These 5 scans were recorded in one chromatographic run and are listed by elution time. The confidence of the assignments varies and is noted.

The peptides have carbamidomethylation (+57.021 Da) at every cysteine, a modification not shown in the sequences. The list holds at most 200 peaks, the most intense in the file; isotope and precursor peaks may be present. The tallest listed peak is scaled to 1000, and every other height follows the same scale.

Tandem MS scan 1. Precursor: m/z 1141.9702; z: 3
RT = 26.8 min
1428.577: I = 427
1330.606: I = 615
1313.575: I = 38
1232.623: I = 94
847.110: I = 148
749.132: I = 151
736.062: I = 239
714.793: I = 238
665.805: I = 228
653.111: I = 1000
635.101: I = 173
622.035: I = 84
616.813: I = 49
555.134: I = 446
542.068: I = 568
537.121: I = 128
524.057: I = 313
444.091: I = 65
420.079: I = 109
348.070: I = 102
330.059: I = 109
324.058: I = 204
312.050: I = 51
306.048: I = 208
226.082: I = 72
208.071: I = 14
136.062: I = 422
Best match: unassigned

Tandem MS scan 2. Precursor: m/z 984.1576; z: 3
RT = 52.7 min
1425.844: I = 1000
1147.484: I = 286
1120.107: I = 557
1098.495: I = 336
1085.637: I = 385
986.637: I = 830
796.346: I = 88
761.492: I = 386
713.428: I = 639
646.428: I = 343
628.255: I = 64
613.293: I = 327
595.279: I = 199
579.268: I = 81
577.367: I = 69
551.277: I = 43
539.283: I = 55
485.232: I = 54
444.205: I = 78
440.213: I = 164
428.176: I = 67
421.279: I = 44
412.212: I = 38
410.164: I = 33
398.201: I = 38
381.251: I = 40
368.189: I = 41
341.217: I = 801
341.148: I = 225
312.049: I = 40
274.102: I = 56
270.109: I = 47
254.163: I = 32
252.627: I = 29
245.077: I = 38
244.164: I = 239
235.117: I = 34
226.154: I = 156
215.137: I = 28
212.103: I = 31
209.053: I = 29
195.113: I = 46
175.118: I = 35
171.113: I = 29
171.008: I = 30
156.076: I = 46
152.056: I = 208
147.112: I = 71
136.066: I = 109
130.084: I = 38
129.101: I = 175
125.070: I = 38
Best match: no reliable match

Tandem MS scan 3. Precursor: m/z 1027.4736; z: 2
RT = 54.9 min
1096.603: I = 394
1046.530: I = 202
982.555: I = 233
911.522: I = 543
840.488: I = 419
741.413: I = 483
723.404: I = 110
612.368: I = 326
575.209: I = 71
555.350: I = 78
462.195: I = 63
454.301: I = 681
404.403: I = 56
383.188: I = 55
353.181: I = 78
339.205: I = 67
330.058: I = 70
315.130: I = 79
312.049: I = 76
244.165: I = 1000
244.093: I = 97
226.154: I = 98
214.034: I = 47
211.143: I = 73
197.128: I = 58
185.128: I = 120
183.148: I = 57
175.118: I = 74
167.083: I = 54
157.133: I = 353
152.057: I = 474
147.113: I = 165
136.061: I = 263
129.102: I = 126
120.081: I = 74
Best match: AIGGEFS(ph)DTNAAVEGTPLPK
Estimated confidence: very likely, 95%
Order not fixed by the main ion series: A1-I2, G3-T9, P17-L18
Annotation: 244.165 y2, 454.301 y4, 911.522 y9, 741.413 y7, 840.488 y8, 1096.603 y11, 157.133 a2, 612.368 y6, 982.555 y10, 147.113 y1, 129.102 y1-H2O, 185.128 b2, 723.404 y7-H2O, 226.154 y2-H2O, 244.093 int GGE, 555.350 y5, 120.081 F immonium, 211.143 int PL, 183.148 int PL-CO

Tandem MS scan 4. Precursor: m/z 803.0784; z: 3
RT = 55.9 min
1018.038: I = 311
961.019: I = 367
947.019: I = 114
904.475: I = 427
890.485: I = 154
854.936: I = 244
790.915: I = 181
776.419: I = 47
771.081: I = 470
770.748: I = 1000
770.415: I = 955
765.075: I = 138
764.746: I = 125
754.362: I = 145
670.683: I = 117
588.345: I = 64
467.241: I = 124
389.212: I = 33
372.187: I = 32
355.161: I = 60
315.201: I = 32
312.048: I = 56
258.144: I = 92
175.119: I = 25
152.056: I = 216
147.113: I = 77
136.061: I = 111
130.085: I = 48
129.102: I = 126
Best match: no peptide assigned

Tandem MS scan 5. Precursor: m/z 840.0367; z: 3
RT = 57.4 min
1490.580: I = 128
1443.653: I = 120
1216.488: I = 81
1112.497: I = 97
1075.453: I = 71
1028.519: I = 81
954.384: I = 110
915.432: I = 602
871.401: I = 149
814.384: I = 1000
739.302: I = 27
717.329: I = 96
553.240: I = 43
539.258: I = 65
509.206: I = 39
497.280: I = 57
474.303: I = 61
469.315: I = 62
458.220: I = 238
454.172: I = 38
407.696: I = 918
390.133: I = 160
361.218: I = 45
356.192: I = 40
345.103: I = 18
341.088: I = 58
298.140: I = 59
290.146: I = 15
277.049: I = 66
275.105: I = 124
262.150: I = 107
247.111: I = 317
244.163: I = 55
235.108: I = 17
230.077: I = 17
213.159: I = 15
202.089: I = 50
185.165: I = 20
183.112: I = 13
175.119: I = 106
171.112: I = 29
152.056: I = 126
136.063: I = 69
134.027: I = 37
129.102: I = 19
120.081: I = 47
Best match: not identified

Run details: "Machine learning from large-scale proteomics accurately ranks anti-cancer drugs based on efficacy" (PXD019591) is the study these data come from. The sample analysed here came from Homo sapiens. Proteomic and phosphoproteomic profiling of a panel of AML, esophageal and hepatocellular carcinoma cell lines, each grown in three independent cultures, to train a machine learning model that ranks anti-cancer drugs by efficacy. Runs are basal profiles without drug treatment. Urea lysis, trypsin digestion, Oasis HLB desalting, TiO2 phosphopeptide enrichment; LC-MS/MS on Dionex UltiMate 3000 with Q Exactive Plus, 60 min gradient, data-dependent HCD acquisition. Sample details: material: cancer cell line. The digestion used trypsin. Instrument: Q Exactive Plus.